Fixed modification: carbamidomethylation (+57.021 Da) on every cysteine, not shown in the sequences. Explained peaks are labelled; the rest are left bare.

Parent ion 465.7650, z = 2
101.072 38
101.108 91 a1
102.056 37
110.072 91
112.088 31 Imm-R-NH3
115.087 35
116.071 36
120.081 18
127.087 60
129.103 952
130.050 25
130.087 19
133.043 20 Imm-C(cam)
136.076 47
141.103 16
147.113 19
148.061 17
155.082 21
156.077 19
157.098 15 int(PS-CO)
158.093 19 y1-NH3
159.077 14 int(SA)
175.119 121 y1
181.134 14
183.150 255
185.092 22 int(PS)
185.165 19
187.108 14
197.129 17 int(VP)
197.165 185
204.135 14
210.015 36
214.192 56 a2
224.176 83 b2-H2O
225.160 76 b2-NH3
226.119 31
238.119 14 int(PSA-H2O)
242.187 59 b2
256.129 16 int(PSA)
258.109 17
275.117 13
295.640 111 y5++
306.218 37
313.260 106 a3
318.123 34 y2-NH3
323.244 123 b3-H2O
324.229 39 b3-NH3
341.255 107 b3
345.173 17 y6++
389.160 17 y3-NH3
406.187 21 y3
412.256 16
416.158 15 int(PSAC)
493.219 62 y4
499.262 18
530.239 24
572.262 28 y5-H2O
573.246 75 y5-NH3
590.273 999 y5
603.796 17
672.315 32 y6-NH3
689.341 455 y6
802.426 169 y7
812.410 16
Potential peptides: {"KIVPSACR": "high, 99%"}
Modifications: only the fixed ones
Bonds covered: 6 of 7
Precursor neutral mass: 929.515 Da
Specificity: one end was not made by the enzyme
Order not shown by the fragments: A6-C7

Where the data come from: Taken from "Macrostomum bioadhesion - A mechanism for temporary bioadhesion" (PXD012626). Sample: Macrostomum lignano. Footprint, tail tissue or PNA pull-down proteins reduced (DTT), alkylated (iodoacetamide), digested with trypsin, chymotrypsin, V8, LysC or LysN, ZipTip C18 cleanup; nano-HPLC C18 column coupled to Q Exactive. Conditions of this sample: strain: DV1; material: tail tissue; extract: deglycosylated. Protein cleavage by Lys-N. Mass spectrometer Q Exactive, fragmentation HCD.